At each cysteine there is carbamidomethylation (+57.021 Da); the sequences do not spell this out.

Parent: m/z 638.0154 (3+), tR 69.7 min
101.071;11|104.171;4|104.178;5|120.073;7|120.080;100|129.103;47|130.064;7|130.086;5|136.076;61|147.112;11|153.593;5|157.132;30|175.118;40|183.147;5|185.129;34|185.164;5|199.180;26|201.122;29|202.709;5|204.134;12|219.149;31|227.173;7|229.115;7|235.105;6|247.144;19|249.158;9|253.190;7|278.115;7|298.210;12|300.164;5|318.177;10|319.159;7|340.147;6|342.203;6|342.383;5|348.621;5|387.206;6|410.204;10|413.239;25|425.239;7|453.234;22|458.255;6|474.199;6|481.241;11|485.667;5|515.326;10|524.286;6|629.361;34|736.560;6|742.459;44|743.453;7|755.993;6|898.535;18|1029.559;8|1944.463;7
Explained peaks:
* 175.118 = y1 +R
* 515.326 = y4 +NLI
* 629.361 = y5 +N
* 742.459 = y6 +I
* 898.535 = y8 +GV
* 247.144 = b2 +FV
* 410.204 = b3 +Y
* 219.149 = a2
* 199.180 = internal-LI-CO
* 201.122 = internal-IS
* 227.173 = internal-LI
* 120.080 = immonium F
* 136.076 = immonium Y
Proposed sequence: FVYISAADFGVINNLIR [high, 90%]
Modifications: none; Calculated monoisotopic mass: 1911.0254 Da; Precursor mass error: -0.6 ppm; Intensity explained: 51%; Cleavages seen: 7 of 16; Order taken from the database: F1-V2, I4-F9, G10-V11, N14-I16

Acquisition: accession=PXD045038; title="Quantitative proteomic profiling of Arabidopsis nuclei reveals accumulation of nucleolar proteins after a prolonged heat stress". This one is from Arabidopsis thaliana. Digestion: trypsin. Data were collected on Q Exactive Plus.